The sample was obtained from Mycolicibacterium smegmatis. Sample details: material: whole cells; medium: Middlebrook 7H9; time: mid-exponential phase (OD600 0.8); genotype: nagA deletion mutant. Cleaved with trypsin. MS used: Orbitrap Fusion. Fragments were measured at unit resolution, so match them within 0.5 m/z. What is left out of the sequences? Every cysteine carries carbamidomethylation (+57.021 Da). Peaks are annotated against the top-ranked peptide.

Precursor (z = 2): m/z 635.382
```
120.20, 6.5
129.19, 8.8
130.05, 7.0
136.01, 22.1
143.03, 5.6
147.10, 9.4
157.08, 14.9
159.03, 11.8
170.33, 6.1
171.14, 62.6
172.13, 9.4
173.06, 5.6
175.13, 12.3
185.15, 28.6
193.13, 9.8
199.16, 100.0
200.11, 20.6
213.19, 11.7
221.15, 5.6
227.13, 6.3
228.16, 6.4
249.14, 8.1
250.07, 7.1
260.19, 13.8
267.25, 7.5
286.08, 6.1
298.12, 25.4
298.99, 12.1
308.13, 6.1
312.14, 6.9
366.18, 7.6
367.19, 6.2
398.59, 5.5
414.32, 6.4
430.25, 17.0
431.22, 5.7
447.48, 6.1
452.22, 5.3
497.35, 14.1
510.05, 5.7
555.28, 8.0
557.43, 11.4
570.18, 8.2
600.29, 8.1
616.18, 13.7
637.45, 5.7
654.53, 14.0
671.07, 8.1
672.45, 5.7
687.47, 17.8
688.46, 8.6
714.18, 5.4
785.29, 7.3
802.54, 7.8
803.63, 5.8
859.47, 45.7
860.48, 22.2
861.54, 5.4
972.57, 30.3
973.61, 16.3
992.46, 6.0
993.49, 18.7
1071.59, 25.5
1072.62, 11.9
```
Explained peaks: 129.19 y1-H2O; 147.10 y1; 159.03 Imm-W; 171.14 a2; 199.16 b2; 260.19 y2; 298.12 b3; 430.25 y4; 431.22 y4 isotope; 555.28 a6; 687.47 y6; 688.46 y6 isotope; 802.54 y7; 859.47 y8; 860.48 y8 isotope; 972.57 y9; 973.61 y9 isotope; 992.46 b10-H2O; 1071.59 y10; 1072.62 y10 isotope
Candidate sequences:
1) VVVLGDAWGLLK | 99%
Matched intensity: 53%
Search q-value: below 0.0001
From protein: Glutamate--tRNA ligase (gltX, A0QUY7)
Species: Mycolicibacterium smegmatis
Observed mass: 1268.749 Da
Residues whose order the peaks leave open: A7-W8, G9-L10